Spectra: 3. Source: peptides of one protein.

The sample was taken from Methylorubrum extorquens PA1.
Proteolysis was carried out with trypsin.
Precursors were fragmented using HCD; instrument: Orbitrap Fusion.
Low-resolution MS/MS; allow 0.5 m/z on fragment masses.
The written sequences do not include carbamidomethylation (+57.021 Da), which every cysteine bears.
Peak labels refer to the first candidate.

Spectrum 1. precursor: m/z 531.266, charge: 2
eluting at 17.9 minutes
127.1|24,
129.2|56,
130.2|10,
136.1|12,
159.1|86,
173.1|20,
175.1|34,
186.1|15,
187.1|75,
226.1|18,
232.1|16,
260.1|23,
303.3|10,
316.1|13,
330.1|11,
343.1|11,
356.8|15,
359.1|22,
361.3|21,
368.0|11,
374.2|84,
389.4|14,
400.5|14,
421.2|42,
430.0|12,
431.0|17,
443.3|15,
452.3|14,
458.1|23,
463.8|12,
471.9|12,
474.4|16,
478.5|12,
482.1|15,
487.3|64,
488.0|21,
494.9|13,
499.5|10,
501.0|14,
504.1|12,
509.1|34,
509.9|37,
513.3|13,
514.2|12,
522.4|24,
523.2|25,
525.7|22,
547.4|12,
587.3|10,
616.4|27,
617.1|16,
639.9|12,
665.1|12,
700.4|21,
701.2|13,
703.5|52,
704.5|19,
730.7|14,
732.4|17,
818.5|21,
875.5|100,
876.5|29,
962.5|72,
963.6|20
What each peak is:
175.1  y1
303.3  y2
374.2  y3
487.3  y4
616.4  y5
703.5  y6
818.5  y7
875.5  y8
962.5  y9
187.1  b2
359.1  b4
226.1  b3-H2O
159.1  a2
522.4  parent-H2O++
704.5  y6 iso1
876.5  y8 iso1
963.6  y9 iso1
Sequence: VSGDSELAQR
ID confidence: very high
Other candidates: -

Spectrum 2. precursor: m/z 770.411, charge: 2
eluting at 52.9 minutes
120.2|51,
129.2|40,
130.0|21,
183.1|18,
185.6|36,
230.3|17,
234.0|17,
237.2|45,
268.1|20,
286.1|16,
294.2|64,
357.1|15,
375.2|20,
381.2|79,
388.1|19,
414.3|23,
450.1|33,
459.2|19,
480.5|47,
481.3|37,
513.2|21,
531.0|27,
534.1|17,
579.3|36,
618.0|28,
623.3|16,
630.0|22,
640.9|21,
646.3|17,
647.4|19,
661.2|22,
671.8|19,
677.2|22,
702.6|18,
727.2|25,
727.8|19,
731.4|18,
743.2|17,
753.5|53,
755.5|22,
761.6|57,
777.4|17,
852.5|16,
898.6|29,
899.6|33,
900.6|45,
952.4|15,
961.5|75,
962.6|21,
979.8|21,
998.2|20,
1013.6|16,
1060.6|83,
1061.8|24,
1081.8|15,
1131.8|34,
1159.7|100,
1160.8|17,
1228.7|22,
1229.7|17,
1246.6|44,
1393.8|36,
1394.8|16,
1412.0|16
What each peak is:
294.2  y2
381.2  y3
480.5  y4
579.3  y5
647.4  b5
961.5  b8
1060.6  b9
531.0  b9++
1159.7  b10
1246.6  b11
1393.8  b12
129.2  y1-H2O
286.1  b2-H2O
1228.7  b11-H2O
761.6  parent-H2O++
962.6  b8 iso1
1061.8  b9 iso1
1160.8  b10 iso1
1229.7  b11-H2O iso1
1394.8  b12 iso1
Sequence: FRITEQGEVVSFK
ID confidence: very high
Other candidates: -

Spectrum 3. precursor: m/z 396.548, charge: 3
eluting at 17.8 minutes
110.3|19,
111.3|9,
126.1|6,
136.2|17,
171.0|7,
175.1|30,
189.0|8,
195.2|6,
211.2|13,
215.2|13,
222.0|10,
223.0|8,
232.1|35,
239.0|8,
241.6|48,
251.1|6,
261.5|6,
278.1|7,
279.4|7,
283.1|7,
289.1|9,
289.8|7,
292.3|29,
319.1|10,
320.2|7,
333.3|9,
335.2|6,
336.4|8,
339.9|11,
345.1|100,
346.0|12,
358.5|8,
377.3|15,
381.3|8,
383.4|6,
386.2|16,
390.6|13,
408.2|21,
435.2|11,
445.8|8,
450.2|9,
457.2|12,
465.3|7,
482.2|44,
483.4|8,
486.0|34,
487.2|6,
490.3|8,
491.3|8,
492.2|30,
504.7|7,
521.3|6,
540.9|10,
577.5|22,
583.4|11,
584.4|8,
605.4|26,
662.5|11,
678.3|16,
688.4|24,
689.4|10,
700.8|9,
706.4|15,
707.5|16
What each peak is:
175.1  y1
232.1  y2
345.1  y3
482.2  y4
241.6  y4++
583.4  y5
377.3  y7++
435.2  b3
492.2  b4
605.4  b5
706.4  b6
215.2  y2-NH3
465.3  y4-NH3
292.3  y5++ or a2
390.6  parent-H2O+++
110.3  imm. H
483.4  y4 iso1
Sequence: YRDGITHLGR
ID confidence: very high
Other candidates: -

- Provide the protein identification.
  Phosphoenolpyruvate carboxylase (ppc, A0A1S1P929).

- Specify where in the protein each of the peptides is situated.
  YRDGITHLGR (283-292), FRITEQGEVVSFK (643-655), VSGDSELAQR (853-862).

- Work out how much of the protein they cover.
  The protein has 922 residues and they cover 33 of them (4%).